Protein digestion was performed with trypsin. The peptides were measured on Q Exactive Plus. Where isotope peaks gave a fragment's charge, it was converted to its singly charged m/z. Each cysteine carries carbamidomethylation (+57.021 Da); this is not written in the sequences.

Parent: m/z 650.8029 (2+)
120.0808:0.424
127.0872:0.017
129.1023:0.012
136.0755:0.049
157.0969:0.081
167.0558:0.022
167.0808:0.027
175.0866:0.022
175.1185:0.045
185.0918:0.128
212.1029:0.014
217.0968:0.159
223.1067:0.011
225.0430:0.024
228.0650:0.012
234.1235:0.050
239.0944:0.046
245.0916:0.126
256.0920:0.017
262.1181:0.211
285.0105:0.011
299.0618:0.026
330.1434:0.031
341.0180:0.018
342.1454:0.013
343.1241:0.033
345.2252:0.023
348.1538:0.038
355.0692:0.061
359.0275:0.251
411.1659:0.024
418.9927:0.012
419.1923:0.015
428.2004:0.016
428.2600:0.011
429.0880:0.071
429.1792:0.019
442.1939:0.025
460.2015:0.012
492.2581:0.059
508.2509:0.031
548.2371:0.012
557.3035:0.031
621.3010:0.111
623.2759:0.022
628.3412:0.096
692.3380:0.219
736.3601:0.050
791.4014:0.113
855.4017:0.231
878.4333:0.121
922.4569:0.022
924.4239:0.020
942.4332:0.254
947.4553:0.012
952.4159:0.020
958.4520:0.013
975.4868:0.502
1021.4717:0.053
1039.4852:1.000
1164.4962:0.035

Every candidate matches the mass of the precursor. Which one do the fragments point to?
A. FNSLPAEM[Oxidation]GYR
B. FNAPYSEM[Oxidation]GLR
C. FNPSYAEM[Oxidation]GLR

The answer is FNPSYAEM[Oxidation]GLR, option C.

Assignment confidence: 99%
Peak assignments:
175.1185 y1
345.2252 y3
492.2581 y4
621.3010 y5
692.3380 y6
855.4017 y7
428.2004 y7^2
942.4332 y8
1039.4852 y9
262.1181 b2
428.2600 y4-CH4SO
557.3035 y5-CH4SO
628.3412 y6-CH4SO
791.4014 y7-CH4SO
878.4333 y8-CH4SO
924.4239 y8-H2O
975.4868 y9-CH4SO
1021.4717 y9-H2O
245.0916 b2-NH3
342.1454 b3-NH3
429.1792 b4-NH3
234.1235 a2
157.0969 int PS-CO
167.0808 int PS-H2O
185.0918 int PS
212.1029 int NP
330.1434 int PSY-H2O
348.1538 int PSY
419.1923 int PSYA
548.2371 int PSYAE
120.0808 F immonium
136.0755 Y immonium